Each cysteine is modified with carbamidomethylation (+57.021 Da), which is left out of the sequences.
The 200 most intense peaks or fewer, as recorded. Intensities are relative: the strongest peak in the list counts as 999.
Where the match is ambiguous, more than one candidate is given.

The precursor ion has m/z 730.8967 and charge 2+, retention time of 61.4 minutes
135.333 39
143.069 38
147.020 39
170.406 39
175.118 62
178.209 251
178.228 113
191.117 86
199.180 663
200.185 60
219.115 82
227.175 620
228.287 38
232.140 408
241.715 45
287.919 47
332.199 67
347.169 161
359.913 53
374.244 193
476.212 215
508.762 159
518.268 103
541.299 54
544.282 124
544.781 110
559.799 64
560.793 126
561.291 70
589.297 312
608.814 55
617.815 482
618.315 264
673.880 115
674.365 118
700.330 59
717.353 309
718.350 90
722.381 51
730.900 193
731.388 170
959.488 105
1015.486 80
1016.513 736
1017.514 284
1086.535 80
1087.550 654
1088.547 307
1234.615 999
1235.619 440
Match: LIFAGK(+114.04)QLEDGR
Match confidence: 0.99
Other possibilities: nothing close
Mods: a diglycine remnant of ubiquitin on K6
Formula: C64H105N19O20
Precursor error: +0.4 ppm
Explained intensity: 84%
Bond coverage: 11 of 11
Stretches of unproven order: none
Annotation:
* 175.118 = y1 +R
* 232.140 = y2 +G
* 347.169 = y3 +D
* 476.212 = y4 +E
* 589.297 = y5 +L
* 717.353 = y6 +Q
* 959.488 = y7 +K(+114.04)
* 1016.513 = y8 +G
* 508.762 = y8(2+)
* 1087.550 = y9 +A
* 544.282 = y9(2+)
* 1234.615 = y10 +F
* 617.815 = y10(2+)
* 674.365 = y11(2+) +I
* 227.175 = b2 +LI
* 374.244 = b3 +F
* 700.330 = y6-17
* 608.814 = y10-18(2+)
* 199.180 = a2
* 722.381 = precursor-17(2+)
* 730.900 = precursor(2+)
* 191.117 = int. FA-28
* 219.115 = int. FA
* 332.199 = int. IFA
* 200.185 = a2 M+1
* 544.781 = y9(2+) M+1
* 618.315 = y10(2+) M+1
* 718.350 = y6 M+1
* 1017.514 = y8 M+1
* 1088.547 = y9 M+1
* 1235.619 = y10 M+1

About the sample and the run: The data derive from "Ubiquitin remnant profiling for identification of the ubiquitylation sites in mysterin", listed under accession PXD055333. Organism: Homo sapiens. Conditions of this sample: strain: HEK293T; material: cells; genotype: mysterin RING finger mutant (H4014N) overexpression; extract: K-ε-GG ubiquitin remnant peptide enrichment. The peptides come from proteins digested with trypsin. For these measurements the instrument was Orbitrap Fusion Lumos and fragmentation was done by HCD.